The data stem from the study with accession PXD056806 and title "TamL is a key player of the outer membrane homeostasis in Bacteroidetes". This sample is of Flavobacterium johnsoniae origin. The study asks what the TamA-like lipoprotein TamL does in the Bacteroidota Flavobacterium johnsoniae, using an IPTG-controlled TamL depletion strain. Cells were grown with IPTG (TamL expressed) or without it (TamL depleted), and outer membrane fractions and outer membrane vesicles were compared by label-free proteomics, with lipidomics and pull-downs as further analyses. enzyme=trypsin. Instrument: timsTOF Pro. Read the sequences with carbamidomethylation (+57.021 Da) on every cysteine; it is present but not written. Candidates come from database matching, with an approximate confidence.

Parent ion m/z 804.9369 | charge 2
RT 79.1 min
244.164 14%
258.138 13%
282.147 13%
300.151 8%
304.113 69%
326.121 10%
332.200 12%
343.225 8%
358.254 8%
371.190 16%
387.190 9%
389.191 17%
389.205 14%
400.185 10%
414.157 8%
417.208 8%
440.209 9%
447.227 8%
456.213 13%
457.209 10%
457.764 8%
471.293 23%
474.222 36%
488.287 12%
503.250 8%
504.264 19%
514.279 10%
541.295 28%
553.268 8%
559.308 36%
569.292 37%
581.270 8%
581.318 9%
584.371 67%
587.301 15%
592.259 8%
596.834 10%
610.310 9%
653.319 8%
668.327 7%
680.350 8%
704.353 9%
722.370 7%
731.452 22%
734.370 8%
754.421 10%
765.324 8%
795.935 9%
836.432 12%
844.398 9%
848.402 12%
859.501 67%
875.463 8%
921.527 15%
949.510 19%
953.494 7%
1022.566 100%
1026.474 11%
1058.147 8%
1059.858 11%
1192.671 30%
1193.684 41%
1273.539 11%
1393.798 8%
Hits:
1. TDSLGIYQFLNIPK [0.99]
PTMs: none | Theoretical neutral mass: 1607.8559 Da | Precursor error: +2.1 ppm | Cleavages seen: 10 of 13 | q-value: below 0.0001 | Protein: Outer membrane receptor for ferrienterochelin and colicins (SAMN05444388_108106, A0A1M5RDD6) | Species: Flavobacterium johnsoniae | Neutral mass: 1607.859 Da | Order taken from the database: D2-S3, N11-I12, P13-K14
Ion assignments: 1022.57 -> y8; 304.11 -> b3; 859.50 -> y7; 584.37 -> y5; 1193.68 -> y10 M+1; 569.29 -> b6-H2O; 474.22 -> b5; 559.31 -> a6; 1192.67 -> y10; 471.29 -> y4; 731.45 -> y6; 587.30 -> b6; 244.16 -> y2; 456.21 -> b5-H2O; 488.29 -> int FLNI; 596.83 -> y10^2; 754.42 -> y13^2; 795.94 -> p-H2O^2